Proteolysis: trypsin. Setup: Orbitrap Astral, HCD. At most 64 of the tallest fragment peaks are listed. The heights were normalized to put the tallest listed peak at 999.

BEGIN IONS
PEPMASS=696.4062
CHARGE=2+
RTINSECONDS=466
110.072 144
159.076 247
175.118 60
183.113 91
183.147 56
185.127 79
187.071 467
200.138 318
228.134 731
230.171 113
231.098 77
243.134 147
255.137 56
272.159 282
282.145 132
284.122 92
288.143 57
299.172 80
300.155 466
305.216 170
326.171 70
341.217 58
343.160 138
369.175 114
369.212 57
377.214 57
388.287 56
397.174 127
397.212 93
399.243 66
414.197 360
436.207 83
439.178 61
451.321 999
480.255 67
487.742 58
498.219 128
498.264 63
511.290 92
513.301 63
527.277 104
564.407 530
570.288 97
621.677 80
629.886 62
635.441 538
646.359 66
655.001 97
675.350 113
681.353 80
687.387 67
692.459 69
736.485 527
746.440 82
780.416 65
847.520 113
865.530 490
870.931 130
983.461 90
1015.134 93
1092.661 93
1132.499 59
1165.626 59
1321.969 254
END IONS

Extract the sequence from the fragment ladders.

The neutral mass calculated from the precursor m/z 696.4062 and charge 2+ is 1390.798 Da.

y ions: C-terminus first, starting mass water plus a proton (19.018):
y1 451.321: +432.303 = K(+304.21)
y2 564.407: +113.086 = L/I
y3 635.441: +71.034 = A
y4 736.485: +101.044 = T
y5 865.530: +129.045 = E
y7 1092.661: +227.131 = a gap, perhaps A + R, or L/I + N, or Q + V
Whole peptide (MH+) minus the last y ion: 299.14 = a gap, perhaps L/I + W

For the b series, read from the N-terminus and start from a proton (1.007):
b 187.071: +186.064 = a gap, perhaps W, or A + D, or E + G
b 300.155: +113.084 = L/I
b 414.197: +114.042 = N
b 527.277: +113.080 = L/I

Combined: [186.064 Da]LNLETALK(tmtpro). These steps give only the mass of each gap. I and L are not distinguished.

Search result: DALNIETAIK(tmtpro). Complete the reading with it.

186.064 Da is DA, whose residues add up to 186.064.
Total: 1390.799 Da calculated, 1390.798 Da from the precursor.

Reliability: 99%
Assigned peaks: 159.076 a2, 185.127 internal AL, 187.071 b2, 200.138 internal LN-CO, 228.134 internal LN, 231.098 internal ET, 243.134 internal IE, 272.159 a3, 282.145 b3-H2O, 299.172 internal ALN, 300.155 b3, 305.216 intact tag, 341.217 internal LNI, 397.174 b4-NH3, 414.197 b4, 451.321 y1, 527.277 b5, 564.407 y2, 629.886 y9-H2O(2+), 635.441 y3, 736.485 y4, 847.520 y5-H2O, 865.530 y5, 1092.661 y7